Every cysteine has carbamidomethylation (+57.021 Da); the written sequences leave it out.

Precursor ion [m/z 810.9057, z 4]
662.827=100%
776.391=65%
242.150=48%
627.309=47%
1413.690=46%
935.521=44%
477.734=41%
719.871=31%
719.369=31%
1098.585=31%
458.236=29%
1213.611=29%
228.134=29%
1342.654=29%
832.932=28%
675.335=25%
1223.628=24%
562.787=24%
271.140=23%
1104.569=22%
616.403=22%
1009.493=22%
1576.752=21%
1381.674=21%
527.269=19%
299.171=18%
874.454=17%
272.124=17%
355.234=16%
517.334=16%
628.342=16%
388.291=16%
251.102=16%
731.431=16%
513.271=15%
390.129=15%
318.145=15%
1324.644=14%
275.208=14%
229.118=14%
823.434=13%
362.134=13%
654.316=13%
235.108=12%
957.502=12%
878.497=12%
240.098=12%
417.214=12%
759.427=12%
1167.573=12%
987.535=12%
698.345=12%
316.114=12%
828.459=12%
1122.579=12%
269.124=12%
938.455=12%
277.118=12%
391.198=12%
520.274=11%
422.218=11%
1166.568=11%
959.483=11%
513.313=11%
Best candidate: KVM(+15.99)WHGAQVAEAINLYAEDYGFDVELKK
Confidence in the match: high, 99%
Also possible: none in contention
Chemical formula: C148H222N36O44S
Calculated mass: 3239.5961 Da
Intensity explained: 61%
Protein match: Glutathione reductase (gor, B6EP79)
Location: 51-78
Organism: Aliivibrio salmonicida
Observed mass: 3239.594 Da
What each peak is: 275.21: y2 | 388.29: y3 | 517.33: y4 | 616.40: y5 | 731.43: y6 | 878.50: y7 | 935.52: y8 | 1098.59: y9 | 1213.61: y10 | 1342.65: y11 | 1413.69: y12 | 1576.75: y13 | 698.35: b5 | 477.73: b8^2 | 527.27: b9^2 | 562.79: b10^2 | 627.31: b11^2 | 1324.64: b12 | 662.83: b12^2 | 719.37: b13^2 | 776.39: b14^2 | 832.93: b15^2 | 654.32: b12-17^2 | 228.13: internal QV | 229.12: internal VE | 235.11: internal YA | 272.12: internal AEA | 299.17: internal AQV | 316.11: internal AED | 391.20: internal NLY | 719.87: b13^2 isotope

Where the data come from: This sample is of Aliivibrio salmonicida LFI1238 origin. The sample: strain: LFI1238; medium: minimal medium with 1% beta-chitin as sole carbon source; time: mid-exponential phase. Protein digestion was performed with trypsin. Acquisition details: instrument Q Exactive, fragmentation HCD.